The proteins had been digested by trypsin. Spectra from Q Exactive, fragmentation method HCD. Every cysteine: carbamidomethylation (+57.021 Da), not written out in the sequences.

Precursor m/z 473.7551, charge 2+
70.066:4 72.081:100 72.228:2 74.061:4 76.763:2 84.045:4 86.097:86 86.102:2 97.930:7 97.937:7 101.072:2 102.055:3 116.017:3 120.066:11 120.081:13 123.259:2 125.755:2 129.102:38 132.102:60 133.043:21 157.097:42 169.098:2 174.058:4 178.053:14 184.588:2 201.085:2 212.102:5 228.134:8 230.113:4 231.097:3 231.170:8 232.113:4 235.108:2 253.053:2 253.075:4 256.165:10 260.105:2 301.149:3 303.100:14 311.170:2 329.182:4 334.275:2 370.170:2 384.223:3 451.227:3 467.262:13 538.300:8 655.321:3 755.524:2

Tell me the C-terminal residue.
L/I (leucine or isoleucine).

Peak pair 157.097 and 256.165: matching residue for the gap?
Gap: 99.068 | Match: valine (V) | Residue mass: 99.068

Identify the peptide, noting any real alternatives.
1. [Carbamyl]-LVQTACVL | 90%

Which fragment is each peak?
imm V 72.081, imm T 74.061, imm Q-NH3 84.045, imm L/I 86.097, imm Q 101.072, a1 129.102, y1 132.102, imm C(cam) 133.043, b1 157.097, internal QT-H2O 212.102, internal VQ 228.134, internal QT 230.113, y2 231.170, internal CV-CO 232.113, b2 256.165, internal CV 260.105, internal QTA 301.149, internal VQT-H2O 311.170, internal VQT 329.182, b3 384.223, b4-H2O 467.262, b5-H2O 538.300

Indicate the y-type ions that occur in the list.
y1 and y2.

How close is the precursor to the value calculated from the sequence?
Calculated m/z 473.7550 implies an error of +0.3 ppm.

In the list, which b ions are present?
b1, b2 and b3.